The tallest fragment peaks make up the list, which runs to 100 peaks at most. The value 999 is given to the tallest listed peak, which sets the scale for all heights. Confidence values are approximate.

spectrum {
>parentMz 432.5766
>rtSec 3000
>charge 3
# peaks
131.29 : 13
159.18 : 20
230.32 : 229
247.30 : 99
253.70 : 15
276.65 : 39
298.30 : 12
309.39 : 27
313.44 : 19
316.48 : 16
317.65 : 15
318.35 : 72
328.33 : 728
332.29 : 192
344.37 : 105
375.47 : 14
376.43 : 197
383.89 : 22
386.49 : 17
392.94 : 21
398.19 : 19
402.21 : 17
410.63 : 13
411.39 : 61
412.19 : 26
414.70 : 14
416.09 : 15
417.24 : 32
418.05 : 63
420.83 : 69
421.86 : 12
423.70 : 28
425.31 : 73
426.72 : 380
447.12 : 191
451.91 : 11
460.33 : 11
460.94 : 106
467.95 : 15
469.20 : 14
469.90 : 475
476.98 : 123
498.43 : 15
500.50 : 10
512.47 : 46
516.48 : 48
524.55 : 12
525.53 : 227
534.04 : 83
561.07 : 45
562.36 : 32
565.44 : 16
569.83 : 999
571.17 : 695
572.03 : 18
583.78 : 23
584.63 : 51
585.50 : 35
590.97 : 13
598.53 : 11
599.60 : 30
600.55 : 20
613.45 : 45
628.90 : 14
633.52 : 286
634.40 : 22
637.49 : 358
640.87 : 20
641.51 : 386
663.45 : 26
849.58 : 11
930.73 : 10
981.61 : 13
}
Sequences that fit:
- (tmt)-NPAEWAK(tmt), carrying a sodium ion in place of a proton (+21.982 Da) at an undetermined site	0.90
Fragment ions: 332.29 b4(2+), 344.37 b1, 376.43 y1, 383.89 y4-18(2+), 392.94 y4(2+), 425.31 b5(2+), 426.72 parent-18(3+), 460.94 b6(2+), 476.98 y6(2+), 512.47 b3, 633.52 y3, 634.40 y3 iso1, 663.45 b4

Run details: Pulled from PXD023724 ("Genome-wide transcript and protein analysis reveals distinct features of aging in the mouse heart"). Sample: Mus musculus. Cross-sectional aging study of hearts from genetically diverse Diversity Outbred mice at 6, 12 and 18 months of age, combining transcriptome and TMT proteome data to find age-related changes and genetic loci modulating them. Ten mice of mixed age and sex were labelled per TMT 10-plex batch, and each batch was fractionated. Sample details: strain: Diversity Outbred; material: heart; mixed in run: 10 mice of ages 6, 12 and 18 months, both sexes. The peptides come from proteins digested with trypsin. MS2 spectra: CID, acquired on Orbitrap Fusion. Fragment m/z values are accurate only to about 0.5.